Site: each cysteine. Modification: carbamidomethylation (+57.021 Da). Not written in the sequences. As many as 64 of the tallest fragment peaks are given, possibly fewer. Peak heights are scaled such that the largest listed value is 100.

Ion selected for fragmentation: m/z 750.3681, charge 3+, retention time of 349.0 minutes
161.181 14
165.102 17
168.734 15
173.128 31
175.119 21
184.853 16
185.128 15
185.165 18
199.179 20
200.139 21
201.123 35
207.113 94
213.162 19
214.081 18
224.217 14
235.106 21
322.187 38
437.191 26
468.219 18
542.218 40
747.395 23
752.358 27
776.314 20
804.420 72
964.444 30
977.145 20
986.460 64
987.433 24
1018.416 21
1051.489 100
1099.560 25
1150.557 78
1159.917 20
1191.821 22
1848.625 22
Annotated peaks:
ion	m/z
y9	1051.489
a2	207.113
y10	1150.557
y7	804.420
b9	986.460
int. PNQSD	542.218
int. SL	201.123
int. SL-CO	173.128
y8	964.444
b10	1099.560
y6	747.395
b2	235.106
b7	776.314
Suggested sequence: FSPNQSDPLIVSCGWDSLVK (fairly confident, 90%)
Monoisotopic mass: 2248.0834 Da
Intensity explained: 59%
Bond coverage: 8 of 19
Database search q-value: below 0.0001

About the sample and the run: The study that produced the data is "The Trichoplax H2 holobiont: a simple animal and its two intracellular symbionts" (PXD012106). Sample source (organism): Trichoplax sp. H2. Recorded for this sample: material: whole animals. The protease used was trypsin. MS2 spectra: HCD, acquired on Q Exactive.